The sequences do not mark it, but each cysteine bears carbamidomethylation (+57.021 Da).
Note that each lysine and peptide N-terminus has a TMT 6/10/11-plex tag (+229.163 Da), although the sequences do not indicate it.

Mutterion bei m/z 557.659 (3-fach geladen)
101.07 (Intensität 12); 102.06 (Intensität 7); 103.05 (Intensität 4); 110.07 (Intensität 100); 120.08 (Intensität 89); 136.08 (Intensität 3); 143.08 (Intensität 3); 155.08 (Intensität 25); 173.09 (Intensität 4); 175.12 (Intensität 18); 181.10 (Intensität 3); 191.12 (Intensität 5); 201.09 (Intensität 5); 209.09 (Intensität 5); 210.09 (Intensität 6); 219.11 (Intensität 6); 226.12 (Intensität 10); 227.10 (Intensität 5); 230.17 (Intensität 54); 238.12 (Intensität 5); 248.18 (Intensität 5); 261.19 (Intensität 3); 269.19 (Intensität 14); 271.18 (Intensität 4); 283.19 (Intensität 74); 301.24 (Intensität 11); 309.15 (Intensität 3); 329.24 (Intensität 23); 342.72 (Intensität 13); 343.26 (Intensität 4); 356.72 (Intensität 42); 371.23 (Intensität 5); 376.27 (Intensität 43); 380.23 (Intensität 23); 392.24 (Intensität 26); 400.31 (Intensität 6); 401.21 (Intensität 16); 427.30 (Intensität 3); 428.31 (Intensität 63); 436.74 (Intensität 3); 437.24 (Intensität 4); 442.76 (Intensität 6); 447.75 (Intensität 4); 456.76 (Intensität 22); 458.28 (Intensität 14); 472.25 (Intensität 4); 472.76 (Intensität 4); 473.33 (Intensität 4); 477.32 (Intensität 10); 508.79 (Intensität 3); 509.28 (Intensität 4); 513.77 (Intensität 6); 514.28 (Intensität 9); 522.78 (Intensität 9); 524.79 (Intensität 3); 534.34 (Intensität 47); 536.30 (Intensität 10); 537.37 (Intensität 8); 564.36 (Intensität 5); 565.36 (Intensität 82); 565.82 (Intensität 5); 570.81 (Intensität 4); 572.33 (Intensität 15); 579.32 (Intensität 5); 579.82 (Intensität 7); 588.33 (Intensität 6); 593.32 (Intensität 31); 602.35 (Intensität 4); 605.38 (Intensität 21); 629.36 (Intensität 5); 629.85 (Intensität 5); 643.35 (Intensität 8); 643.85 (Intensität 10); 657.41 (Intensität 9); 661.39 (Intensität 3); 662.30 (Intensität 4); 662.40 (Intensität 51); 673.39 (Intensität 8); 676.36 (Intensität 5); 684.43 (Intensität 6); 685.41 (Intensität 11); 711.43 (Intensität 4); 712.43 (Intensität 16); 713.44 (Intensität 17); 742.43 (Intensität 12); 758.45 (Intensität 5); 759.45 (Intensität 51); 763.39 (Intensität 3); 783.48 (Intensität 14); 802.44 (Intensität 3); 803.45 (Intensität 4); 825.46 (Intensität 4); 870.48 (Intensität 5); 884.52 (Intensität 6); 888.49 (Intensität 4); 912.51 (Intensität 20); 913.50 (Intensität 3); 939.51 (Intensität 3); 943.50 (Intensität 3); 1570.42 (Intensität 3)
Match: VVHFAEPGAGTK 0.99
Matched intensity: 71%
Cleavages seen: 11 of 11
Measured neutral mass: 1669.955 Da
Peak assignments: 102.06 -> Imm-E, 110.07 -> Imm-H, 120.08 -> Imm-F, 155.08 -> internal PG, 173.09 -> internal AE-CO, 191.12 -> internal FA-CO, 201.09 -> internal AE, 209.09 -> internal EP-H2O, 219.11 -> internal FA, 226.12 -> internal PGA, 227.10 -> internal EP, 230.17 -> cleaved tag, 283.19 -> b3++, 301.24 -> a1, 329.24 -> b1, 356.72 -> b4++, 371.23 -> y6-H2O++, 376.27 -> y1, 380.23 -> y6++, 392.24 -> b5++, 400.31 -> a2, 428.31 -> b2, 456.76 -> b6++, 477.32 -> y2, 524.79 -> b8-H2O++, 534.34 -> y3, 537.37 -> a3, 565.36 -> b3, 605.38 -> y4, 662.40 -> y5, 684.43 -> a4, 712.43 -> b4, 742.43 -> y6-NH3, 759.45 -> y6, 783.48 -> b5, 870.48 -> y7-H2O, 884.52 -> a6, 912.51 -> b6

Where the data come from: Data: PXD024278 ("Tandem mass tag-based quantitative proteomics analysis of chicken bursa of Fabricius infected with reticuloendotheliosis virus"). Species of origin: Gallus gallus. Bursa ground in liquid nitrogen, TCA/acetone precipitation, SDS lysis, trypsin digestion, TMT labelling and pooling, high-pH reversed-phase fractionation into 6 fractions; nanoLC (EASY-nLC 1000) Q Exactive Plus DDA. Recorded for this sample: strain: specific-pathogen-free chicken; material: bursa of Fabricius; fraction: 5. Digest: trypsin. Precursors were fragmented using HCD; instrument: Q Exactive Plus.